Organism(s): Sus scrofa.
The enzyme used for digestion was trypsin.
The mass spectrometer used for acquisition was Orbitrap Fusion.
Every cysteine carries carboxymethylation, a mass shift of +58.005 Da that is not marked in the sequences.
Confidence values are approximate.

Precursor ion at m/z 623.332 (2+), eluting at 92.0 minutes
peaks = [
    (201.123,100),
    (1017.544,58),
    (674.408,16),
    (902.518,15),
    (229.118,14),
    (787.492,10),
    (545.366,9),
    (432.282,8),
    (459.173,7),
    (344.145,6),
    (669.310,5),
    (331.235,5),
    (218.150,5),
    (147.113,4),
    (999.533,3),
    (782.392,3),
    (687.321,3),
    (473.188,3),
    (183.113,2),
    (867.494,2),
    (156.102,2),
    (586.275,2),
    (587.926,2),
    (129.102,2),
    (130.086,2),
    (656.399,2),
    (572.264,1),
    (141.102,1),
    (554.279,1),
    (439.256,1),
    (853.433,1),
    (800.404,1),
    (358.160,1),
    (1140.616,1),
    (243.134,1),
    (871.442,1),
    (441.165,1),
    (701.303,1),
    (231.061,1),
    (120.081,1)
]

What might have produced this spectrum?
DIDDLELTLAK [confident, 99%]

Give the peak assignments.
{"a2": 201.123, "y9": 1017.544, "y6": 674.408, "y8": 902.518, "b2": 229.118, "y7": 787.492, "y5": 545.366, "y4": 432.282, "b4": 459.173, "b3": 344.145, "y3": 331.235, "y2": 218.150, "y1": 147.113, "y9-H2O": 999.533, "internal DDLE": 473.188, "y1-H2O": 129.102, "y1-NH3": 130.086, "y6-H2O": 656.399, "internal DLE": 358.160, "internal LE": 243.134, "b4-H2O": 441.165, "b6": 701.303, "internal DD": 231.061}

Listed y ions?
y1, y2, y3, y4, y5, y6, y7, y8 and y9.

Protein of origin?
Myosin-2 (MYH2, Q9TV63), residues 957 to 967 (shared; other genes: 38).

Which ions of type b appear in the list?
b2, b3, b4 and b6.